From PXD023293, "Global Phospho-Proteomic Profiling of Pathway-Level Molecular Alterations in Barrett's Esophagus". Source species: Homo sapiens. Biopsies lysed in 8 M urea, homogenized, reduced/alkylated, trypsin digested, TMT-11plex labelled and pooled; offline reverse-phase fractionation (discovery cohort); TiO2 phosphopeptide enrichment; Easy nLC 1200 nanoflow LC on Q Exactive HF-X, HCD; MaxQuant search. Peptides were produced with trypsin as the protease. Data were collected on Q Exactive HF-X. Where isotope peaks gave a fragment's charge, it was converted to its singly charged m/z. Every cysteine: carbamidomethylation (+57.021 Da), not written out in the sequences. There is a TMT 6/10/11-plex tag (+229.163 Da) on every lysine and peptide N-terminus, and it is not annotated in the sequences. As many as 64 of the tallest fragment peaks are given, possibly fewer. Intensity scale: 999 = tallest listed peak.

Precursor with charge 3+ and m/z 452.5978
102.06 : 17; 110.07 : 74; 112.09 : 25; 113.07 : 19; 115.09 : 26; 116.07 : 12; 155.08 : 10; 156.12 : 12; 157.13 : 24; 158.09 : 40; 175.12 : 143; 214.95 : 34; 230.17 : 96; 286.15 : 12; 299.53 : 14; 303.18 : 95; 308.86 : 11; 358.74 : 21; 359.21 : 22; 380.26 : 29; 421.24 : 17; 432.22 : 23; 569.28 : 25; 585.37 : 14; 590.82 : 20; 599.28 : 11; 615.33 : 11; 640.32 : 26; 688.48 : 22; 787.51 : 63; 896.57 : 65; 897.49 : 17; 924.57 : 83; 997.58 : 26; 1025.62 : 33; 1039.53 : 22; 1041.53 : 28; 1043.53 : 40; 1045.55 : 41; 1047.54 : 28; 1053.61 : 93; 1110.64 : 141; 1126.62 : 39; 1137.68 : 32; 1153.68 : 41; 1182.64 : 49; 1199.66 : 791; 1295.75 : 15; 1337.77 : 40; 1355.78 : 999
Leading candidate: EKAHEGAR (prob. 0.99)
Mods: only the fixed ones; Share of listed intensity explained: 60%; Bond coverage: 7 of 7; Measured neutral mass: 1354.772 Da
Peak identities: 175.12 y(1), 303.18 y(3), 432.22 y(4), 569.28 y(5), 640.32 y(6), 997.58 y(7), 359.21 b(1), 358.74 b(2)++, 787.51 b(3), 924.57 b(4), 1053.61 b(5), 1110.64 b(6), 158.09 y(1)-NH3, 286.15 y(3)-NH3, 688.48 a(2), 896.57 a(4), 1025.62 a(5), 1355.78 p, 102.06 E immonium, 110.07 H immonium, 112.09 R-NH3 immonium, 230.17 tag ion